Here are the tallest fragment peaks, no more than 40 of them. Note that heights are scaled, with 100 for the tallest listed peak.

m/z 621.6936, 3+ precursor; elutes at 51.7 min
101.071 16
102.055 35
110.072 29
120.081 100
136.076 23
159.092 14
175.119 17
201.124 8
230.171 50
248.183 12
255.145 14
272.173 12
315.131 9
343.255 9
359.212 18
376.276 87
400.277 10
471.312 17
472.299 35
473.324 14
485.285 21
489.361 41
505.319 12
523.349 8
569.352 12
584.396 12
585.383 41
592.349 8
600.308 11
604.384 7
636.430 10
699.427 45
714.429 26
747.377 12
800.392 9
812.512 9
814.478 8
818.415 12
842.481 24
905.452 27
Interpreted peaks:
  102.055 Imm-E
  120.081 Imm-F
  230.171 intact tag
  376.276 y1
  400.277 b2
  471.312 b3
  489.361 y2
  584.396 b4
  636.430 y3
  699.427 b5
  812.512 b6
Ranking:
- (tmt)-GLALDLEDGNFLK(tmt) (prob. 99%)
Elemental formula: C79[13C]8H141N17[15N]2O25 | Calculated mass: 1862.0555 Da | Mass error: +1.9 ppm | Protein's organism: Homo sapiens | Neutral mass: 1862.059 Da

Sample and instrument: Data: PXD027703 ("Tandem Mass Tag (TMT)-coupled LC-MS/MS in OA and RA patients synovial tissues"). The sample under study is from Homo sapiens. Quantitative proteomics comparing synovial tissue from rheumatoid arthritis and osteoarthritis patients undergoing joint replacement. Patient samples were pooled into three groups per disease, TMT-labelled, combined into one multiplex and fractionated by high pH reversed phase; each run is one fraction of the mixed sample. Sample conditions: run type: fraction series; material: synovial tissue; mixed groups: rheumatoid arthritis pools and osteoarthritis pools; extract: high pH reversed-phase peptide fraction. Protein cleavage by trypsin. Fragmentation was carried out by HCD, with Q Exactive as the instrument.